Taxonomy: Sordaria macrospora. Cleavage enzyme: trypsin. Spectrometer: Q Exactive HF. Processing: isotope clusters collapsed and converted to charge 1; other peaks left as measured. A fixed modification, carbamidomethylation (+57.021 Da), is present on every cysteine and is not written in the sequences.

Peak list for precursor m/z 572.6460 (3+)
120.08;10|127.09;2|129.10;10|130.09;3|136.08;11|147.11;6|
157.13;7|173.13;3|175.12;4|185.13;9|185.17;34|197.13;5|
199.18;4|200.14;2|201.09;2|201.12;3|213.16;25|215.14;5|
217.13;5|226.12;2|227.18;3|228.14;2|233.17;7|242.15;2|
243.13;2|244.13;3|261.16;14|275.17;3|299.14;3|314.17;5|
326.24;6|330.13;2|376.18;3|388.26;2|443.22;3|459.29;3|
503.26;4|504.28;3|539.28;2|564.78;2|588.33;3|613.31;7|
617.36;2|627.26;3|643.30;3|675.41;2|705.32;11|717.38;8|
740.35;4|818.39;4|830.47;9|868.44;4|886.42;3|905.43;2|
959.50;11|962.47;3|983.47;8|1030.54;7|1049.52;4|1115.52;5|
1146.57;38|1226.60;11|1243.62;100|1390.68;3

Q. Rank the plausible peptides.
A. VILFPPSSEELKDNK 99%

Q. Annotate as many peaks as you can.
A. 1243.62 -> y11; 1146.57 -> y10; 185.17 -> a2; 213.16 -> b2; 261.16 -> y2; 1226.60 -> y11-NH3; 120.08 -> imm F; 129.10 -> y1-H2O; 613.31 -> y11-H2O++; 326.24 -> b3; 147.11 -> y1; 215.14 -> internal-EL-CO; 199.18 -> internal-IL-CO; 1049.52 -> y9; 504.28 -> y4; 227.18 -> internal-IL; 376.18 -> y3; 627.26 -> internal-PPSSEE; 130.09 -> y1-NH3; 962.47 -> y8; 1390.68 -> y12; 643.30 -> internal-PSSEEL; 244.13 -> y2-NH3; 564.78 -> y10-H2O++; 617.36 -> y5; 243.13 -> internal-EL

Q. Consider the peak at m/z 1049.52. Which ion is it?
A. m/z 1049.52 = y9; the last 9 residues (SSEELKDNK), charge 1+.

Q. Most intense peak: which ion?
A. m/z 1243.62 is identified as y11, representing the last 11 residues (PPSSEELKDNK), charge 1+.

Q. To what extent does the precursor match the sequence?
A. That is an error of +1.2 ppm, since the calculated m/z is 572.6453.

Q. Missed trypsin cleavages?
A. The missed-cleavage count is 1, with no cut after K12.